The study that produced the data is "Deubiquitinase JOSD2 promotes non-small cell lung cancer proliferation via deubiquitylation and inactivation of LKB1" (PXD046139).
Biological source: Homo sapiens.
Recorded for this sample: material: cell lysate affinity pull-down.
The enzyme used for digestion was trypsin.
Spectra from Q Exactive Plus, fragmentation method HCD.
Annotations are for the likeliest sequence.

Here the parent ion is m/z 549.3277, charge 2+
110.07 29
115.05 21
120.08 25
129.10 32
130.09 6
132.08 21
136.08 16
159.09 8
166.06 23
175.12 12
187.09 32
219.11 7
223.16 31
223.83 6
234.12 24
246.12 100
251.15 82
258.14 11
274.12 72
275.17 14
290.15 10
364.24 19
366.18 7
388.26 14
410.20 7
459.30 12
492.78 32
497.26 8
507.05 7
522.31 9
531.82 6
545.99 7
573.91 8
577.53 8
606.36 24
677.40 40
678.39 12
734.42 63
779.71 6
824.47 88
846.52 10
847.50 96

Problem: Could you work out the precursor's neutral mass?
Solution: Applying (m/z − 1.00728) × 2 yields 1096.641 Da.

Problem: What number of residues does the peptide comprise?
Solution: 9 residues.

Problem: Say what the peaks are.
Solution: 175.12 [y1], 677.40 [y5], 734.42 [y6], 847.50 [y7], 492.78 [y8 2+], 251.15 [b2], 364.24 [b3], 223.16 [a2], 110.07 [H immonium], 120.08 [F immonium]

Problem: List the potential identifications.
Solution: LHLGFIEIR (very likely, 85%) or something else (long shot, 15%)

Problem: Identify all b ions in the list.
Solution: b2 and b3.